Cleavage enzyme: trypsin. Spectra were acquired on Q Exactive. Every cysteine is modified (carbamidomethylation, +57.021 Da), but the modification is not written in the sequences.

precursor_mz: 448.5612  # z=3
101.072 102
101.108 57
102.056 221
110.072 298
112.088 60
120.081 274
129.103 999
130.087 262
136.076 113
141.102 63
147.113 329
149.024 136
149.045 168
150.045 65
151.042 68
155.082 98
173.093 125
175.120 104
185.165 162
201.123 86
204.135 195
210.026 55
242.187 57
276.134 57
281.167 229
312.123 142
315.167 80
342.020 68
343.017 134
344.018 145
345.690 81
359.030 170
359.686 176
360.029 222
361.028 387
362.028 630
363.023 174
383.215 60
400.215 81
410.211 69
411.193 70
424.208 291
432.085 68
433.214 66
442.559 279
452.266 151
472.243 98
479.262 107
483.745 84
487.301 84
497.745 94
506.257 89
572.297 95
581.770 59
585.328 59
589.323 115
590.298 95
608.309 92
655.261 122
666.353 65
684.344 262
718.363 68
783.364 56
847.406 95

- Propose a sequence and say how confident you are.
  EALRHEEFQGK (prob. 99%)

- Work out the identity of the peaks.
  101.072 Imm-Q, 101.108 Imm-K, 102.056 a1, 110.072 Imm-H, 112.088 Imm-R-NH3, 120.081 Imm-F, 129.103 y1-H2O, 130.087 y1-NH3, 147.113 y1, 173.093 a2, 204.135 y2, 315.167 y3-NH3, 359.686 b6-H2O 2+, 424.208 b7-H2O 2+, 433.214 b7 2+, 442.559 precursor-H2O 3+, 452.266 b4-H2O, 479.262 y4, 497.745 b8-H2O 2+, 572.297 y9 2+, 589.323 b5-H2O, 590.298 b5-NH3, 608.309 y5, 718.363 b6-H2O, 847.406 b7-H2O

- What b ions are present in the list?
  b7.

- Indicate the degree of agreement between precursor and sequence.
  Since the calculated m/z is 448.5616, the error works out to -0.9 ppm.